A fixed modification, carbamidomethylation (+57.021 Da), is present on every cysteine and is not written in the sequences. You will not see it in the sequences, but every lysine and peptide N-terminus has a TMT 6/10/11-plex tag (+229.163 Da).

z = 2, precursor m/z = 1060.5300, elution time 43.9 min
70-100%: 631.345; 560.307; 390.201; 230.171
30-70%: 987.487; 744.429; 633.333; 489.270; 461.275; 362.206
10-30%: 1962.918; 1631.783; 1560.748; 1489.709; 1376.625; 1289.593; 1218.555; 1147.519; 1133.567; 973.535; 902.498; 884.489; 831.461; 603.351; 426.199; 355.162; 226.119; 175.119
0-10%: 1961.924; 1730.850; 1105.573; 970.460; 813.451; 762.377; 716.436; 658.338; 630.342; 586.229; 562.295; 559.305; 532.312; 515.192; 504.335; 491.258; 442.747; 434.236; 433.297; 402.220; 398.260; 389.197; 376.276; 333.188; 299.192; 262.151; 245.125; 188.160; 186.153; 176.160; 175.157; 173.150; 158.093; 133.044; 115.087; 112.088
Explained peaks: y1 at 175.12, y2 at 262.15, y3 at 333.19, y4 at 434.24, y5 at 491.26, y6 at 562.30, y7 at 633.33, y8 at 762.38, y10 at 987.49, y11 at 1147.52, y12 at 1218.56, y13 at 1289.59, y14 at 1376.63, y15 at 1489.71, y16 at 1560.75, y17 at 1631.78, y18 at 1730.85, b1 at 390.20, b2 at 489.27, b3 at 560.31, b4 at 631.35, b5 at 744.43, b6 at 831.46, b7 at 902.50, b8 at 973.54, b9 at 1133.57, y1-17 at 158.09, y2-17 at 245.13, y10-17 at 970.46, b6-18 at 813.45, b7-18 at 884.49, a1 at 362.21, a2 at 461.28, a3 at 532.31, a4 at 603.35, a5 at 716.44, a9 at 1105.57, internal-PQ at 226.12, internal-PQE at 355.16, internal-PQEA at 426.20, internal-CPQE at 515.19, immonium R-17 at 112.09, immonium C(cam) at 133.04, whole tag at 230.17
Proposed sequence: CVAALSAACPQEAAGTASR
ID confidence: 99%
Modified residues: only the fixed ones
Mass error: +4.8 ppm
Intensity explained: 89%
Cleavages seen: 17 of 18
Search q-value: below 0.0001
Organism: Mus musculus
Precursor neutral mass: 2119.045 Da
Order taken from the database: P10-Q11

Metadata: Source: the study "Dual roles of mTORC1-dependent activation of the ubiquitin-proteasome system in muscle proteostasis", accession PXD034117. This one is from Mus musculus. Gastrocnemius or tibialis anterior lysed in SDC, trypsin digested, TMT 10-plex labeled, high-pH fractionated into 12 fractions; nanoLC (EASY-nLC 1000, C18, 90 min gradient) on Q Exactive HF, HCD. The sample: material: skeletal muscle. Protease: trypsin. What were the spectra measured on? Q Exactive HF.